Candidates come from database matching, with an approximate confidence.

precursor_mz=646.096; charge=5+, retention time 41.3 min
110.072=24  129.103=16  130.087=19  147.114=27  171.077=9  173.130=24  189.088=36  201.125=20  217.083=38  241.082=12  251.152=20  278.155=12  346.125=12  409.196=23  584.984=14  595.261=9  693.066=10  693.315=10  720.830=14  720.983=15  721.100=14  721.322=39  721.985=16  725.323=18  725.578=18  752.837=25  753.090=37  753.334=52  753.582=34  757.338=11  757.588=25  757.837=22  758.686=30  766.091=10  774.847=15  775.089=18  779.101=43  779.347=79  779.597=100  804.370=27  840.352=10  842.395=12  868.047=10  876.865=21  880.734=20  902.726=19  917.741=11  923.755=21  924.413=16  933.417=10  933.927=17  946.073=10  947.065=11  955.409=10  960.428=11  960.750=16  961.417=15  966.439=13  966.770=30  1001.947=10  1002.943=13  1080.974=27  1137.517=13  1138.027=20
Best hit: ISEEEDLHLGTSFSAETNRRDEDADMMK (prob. 0.90)
Elemental formula: C131H208N38O53S2 | Calculated mass: 3225.4190 Da | Bond coverage: 10 of 27 | Protein: Splicing factor C9orf78 (C9orf78, Q9NZ63) | Protein positions: 90-117 | Protein's organism: Homo sapiens | Measured neutral mass: 3225.444 Da | Residues the ladder does not order: I1-S2, E4-L7, G10-T11, S12-D23, A24-D25
Identified fragments:
  110.072 immonium H
  129.103 y1-H2O
  130.087 y1-NH3
  147.114 y1
  173.130 a2
  201.125 b2
  278.155 y2
  346.125 int SEE
  409.196 y3
  595.261 y5
  720.983 y19³⁺
  758.686 y20³⁺
  804.370 y21³⁺
  966.439 y25³⁺
  966.770 y25³⁺ 13C
  1001.947 y17²⁺
  1080.974 y19²⁺
  1137.517 y20²⁺
  1138.027 y20²⁺ 13C

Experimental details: Source species: Homo sapiens. Cleavage enzyme: trypsin. Spectra were acquired by HCD fragmentation.